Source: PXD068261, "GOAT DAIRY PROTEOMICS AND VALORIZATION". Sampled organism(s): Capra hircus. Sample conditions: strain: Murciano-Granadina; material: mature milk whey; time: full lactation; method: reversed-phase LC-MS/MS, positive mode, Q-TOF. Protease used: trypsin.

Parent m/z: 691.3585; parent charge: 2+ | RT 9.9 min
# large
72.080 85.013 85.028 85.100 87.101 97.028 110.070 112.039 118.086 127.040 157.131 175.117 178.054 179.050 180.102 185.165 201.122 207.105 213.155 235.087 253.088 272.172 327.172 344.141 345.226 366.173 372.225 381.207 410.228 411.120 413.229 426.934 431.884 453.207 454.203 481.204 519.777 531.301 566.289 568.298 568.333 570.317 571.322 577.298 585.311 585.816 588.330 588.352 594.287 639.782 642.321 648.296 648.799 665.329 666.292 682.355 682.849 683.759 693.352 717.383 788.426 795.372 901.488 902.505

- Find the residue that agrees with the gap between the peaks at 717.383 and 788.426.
  The two peaks differ by 71.043; this matches alanine (A), residue mass 71.037.

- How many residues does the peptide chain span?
  The peptide has 13 residues.

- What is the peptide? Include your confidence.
  VEDHIAEGSVAVR (99%)

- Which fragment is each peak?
  imm(V) 72.08
imm(H) 110.07
y1 175.12
a2 201.12
b3 344.14
y3 345.23
a4 453.21
b4 481.20
a5 566.29
y11-H2O^2 568.30
y6-NH3 571.32
y11^2 577.30
y6 588.35
b5 594.29
b6 665.33
prec-H2O^2 682.36
prec-NH3^2 682.85
y7 717.38
y8 788.43